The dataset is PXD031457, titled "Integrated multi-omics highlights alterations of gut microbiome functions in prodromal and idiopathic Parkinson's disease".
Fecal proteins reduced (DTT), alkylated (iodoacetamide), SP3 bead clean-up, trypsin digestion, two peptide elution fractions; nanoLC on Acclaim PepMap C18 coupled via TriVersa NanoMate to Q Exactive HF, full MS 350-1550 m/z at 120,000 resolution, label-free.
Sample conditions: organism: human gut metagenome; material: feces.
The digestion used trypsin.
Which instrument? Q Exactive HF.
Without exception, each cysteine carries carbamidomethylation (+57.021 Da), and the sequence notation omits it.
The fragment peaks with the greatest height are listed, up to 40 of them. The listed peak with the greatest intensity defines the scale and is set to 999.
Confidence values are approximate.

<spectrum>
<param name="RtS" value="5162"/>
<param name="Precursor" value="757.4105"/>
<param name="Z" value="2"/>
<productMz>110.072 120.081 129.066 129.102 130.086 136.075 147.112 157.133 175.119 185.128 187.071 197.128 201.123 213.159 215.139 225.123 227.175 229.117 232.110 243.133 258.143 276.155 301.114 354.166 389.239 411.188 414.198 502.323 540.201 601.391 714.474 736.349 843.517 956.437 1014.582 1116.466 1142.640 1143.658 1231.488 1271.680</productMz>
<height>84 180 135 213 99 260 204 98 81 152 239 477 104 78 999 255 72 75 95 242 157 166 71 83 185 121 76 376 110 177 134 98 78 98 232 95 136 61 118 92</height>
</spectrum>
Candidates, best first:
  EIEGAGNELVLLEK (99%)
Mods: none | Molecular formula: C66H112N16O24 | Calculated monoisotopic mass: 1512.8035 Da | Explained intensity: 68% | Cleavages seen: 10 of 13 | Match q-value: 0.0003 | Precursor neutral mass: 1512.806 Da | Order not fixed by the main ion series: E1-I2, G4-A5, G6-N7
Peaks accounted for: 215.139 -> a2; 502.323 -> y4; 225.123 -> b2-H2O; 243.133 -> b2; 187.071 -> internal-EG; 1014.582 -> y9; 129.102 -> y1-H2O; 147.112 -> y1; 389.239 -> y3; 601.391 -> y5; 276.155 -> y2; 258.143 -> y2-H2O; 1142.640 -> y11; 129.066 -> internal-GA; 714.474 -> y6; 411.188 -> b4-H2O; 130.086 -> y1-NH3; 1271.680 -> y12; 354.166 -> b3-H2O; 213.159 -> internal-LV; 843.517 -> y7; 414.198 -> internal-GNEL; 227.175 -> internal-LL; 301.114 -> internal-GNE